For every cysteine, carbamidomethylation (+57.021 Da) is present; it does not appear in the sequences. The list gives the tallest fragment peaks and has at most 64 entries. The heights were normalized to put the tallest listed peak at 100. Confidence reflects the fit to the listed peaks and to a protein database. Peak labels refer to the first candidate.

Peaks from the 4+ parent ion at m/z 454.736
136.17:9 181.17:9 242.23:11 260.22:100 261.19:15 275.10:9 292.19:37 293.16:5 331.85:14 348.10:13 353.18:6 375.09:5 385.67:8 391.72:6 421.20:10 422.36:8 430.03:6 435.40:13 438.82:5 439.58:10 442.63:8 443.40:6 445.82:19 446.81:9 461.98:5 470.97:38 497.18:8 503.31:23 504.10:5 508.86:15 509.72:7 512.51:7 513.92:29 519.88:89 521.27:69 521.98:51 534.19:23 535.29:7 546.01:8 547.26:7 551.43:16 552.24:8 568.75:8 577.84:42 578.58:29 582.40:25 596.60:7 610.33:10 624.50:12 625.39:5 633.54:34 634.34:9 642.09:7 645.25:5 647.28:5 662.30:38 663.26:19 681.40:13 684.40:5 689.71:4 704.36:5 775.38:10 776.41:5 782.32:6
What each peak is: y_2 +LK at 260.22, y_3 +D at 375.09, y_6 +HGD at 684.40, y_8^2+ +GK at 435.40, y_9^2+ +A at 470.97, y_10^2+ +T at 521.27, y_10^3+ at 348.10, y_11^2+ +I at 577.84, y_12^2+ +Q at 642.09, b_2 +YQ at 292.19, b_3 +E at 421.20, b_4 +L at 534.19, b_5 +Q at 662.30, b_5^2+ at 331.85, b_6 +I at 775.38, b_14^3+ at 519.88, y_2-18 at 242.23, b_2-17 at 275.10, b_5-17 at 645.25, imm. Y at 136.17, b_4 isotope at 535.29, b_5 isotope at 663.26, b_6 isotope at 776.41
Proposed sequence: YQELQITAGKHGDDLK 99%
Elemental formula: C79H126N22O27
Calculated mass: 1814.9163 Da
Explained intensity: 55%
Backbone bonds with an ion: 10 of 15
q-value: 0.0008
Protein: Keratin, type II cytoskeletal 1b (Krt77, Q6IFZ6)
Position in protein: 364-379

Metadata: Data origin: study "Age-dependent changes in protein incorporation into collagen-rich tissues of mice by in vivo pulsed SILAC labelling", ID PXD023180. The sample was prepared from Mus musculus. Bone/cartilage: DTT/IAA, 4 M GuHCl, trypsin; plasma and cryomilled skin: urea/SDS extraction, methanol/chloroform precipitation, trypsin; C18 SPE. Nano-LC (50 cm EASY-Spray, 60 min gradient) on Orbitrap Fusion Lumos or Q Exactive HF. Sample conditions: treatment: pulsed SILAC heavy lysine diet. Proteins were digested with trypsin. For these spectra the fragmentation method was CID. Fragment m/z values are accurate only to about 0.5.